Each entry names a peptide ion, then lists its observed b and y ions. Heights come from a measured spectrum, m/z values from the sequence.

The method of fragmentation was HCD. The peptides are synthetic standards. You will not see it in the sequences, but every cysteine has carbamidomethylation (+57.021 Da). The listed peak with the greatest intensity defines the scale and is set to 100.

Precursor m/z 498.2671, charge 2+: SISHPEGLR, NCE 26
'175.1190','6' = y1;
'201.1234','11' = b2;
'288.1554','3' = b3;
'345.2245','5' = y3;
'354.6930','23' = y6++;
'398.2090','56' = y7++;
'425.2143','21' = b4;
'454.7511','4' = y8++;
'474.2671','3' = y4;
'571.3198','100' = y5;
'651.3097','4' = b6;
'708.3787','12' = y6;
'795.4108','41' = y7;
'821.4152','2' = b8

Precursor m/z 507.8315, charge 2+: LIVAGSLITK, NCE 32
'147.1128','6' = y1;
'227.1754','51' = b2;
'248.1605','13' = y2;
'326.2438','8' = b3;
'361.2445','11' = y3;
'394.7475','2' = y8++;
'397.2809','1' = b4;
'474.3286','3' = y4;
'541.3344','6' = b6;
'561.3607','3' = y5;
'618.3821','30' = y6;
'689.4192','57' = y7;
'788.4876','100' = y8;
'901.5717','6' = y9

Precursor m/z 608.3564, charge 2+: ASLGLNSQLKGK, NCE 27
'147.1128','6' = y1;
'159.0764','13' = b2;
'204.1343','45' = y2;
'272.1605','3' = b3;
'329.1819','26' = b4;
'332.2292','23' = y3;
'387.7271','2' = y7++;
'442.2660','9' = b5;
'444.2691','6' = y8++;
'445.3133','13' = y4;
'472.7798','50' = y9++;
'529.3218','100' = y10++;
'556.3090','5' = b6;
'572.8379','44' = y11++;
'643.3409','2' = b7;
'660.4039','26' = y6;
'771.3995','5' = b8;
'774.4468','71' = y7;
'884.4836','7' = b9;
'887.5309','26' = y8;
'944.5524','86' = y9;
'1012.5786','5' = b10;
'1057.6365','14' = y10;
'1069.6000','4' = b11

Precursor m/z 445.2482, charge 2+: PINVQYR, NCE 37
'175.1190','22' = y1;
'211.1441','11' = b2;
'325.1870','9' = b3;
'338.1823','7' = y2;
'466.2408','13' = y3;
'565.3093','18' = y4;
'679.3522','100' = y5;
'792.4363','49' = y6

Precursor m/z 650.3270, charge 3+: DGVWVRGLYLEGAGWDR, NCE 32
'173.0557','8' = b2;
'175.1190','21' = y1;
'272.1241','13' = b3;
'290.1459','10' = y2;
'442.2429','4' = b8++;
'458.2034','5' = b4;
'476.2252','11' = y3;
'523.7745','2' = b9++;
'533.2466','41' = y4;
'604.2838','17' = y5;
'661.3052','100' = y6;
'696.8546','9' = y12++;
'713.3729','4' = b6;
'737.3779','2' = b14++;
'746.3888','19' = y13++;
'770.3944','5' = b7;
'790.3478','57' = y7;
'830.4175','8' = b15++;
'839.4285','94' = y14++;
'883.4785','26' = b8;
'888.9626','2' = y15++;
'903.4319','14' = y8;
'1046.5417','44' = b9;
'1066.4952','8' = y9;
'1159.6259','14' = b10;
'1236.6007','2' = y11;
'1288.6685','3' = b11

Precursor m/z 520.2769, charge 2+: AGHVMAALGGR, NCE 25
'175.1190','1' = y1;
'232.1404','1' = y2;
'266.1248','65' = b3;
'289.1619','9' = y3;
'365.1932','49' = b4;
'402.2459','8' = y4;
'456.2476','85' = y9++;
'473.2831','16' = y5;
'484.7584','14' = y10++;
'496.2337','17' = b5;
'544.3202','31' = y6;
'567.2708','10' = b6;
'638.3079','6' = b7;
'675.3607','100' = y7;
'751.3920','4' = b8;
'774.4291','51' = y8;
'808.4134','1' = b9

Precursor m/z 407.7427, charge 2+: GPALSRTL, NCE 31
'132.1019','4' = y1;
'155.0815','44' = b2;
'226.1186','25' = b3;
'379.2320','8' = y7++;
'389.2507','3' = y3;
'476.2827','47' = y4;
'582.3358','2' = b6;
'589.3668','60' = y5;
'660.4039','100' = y6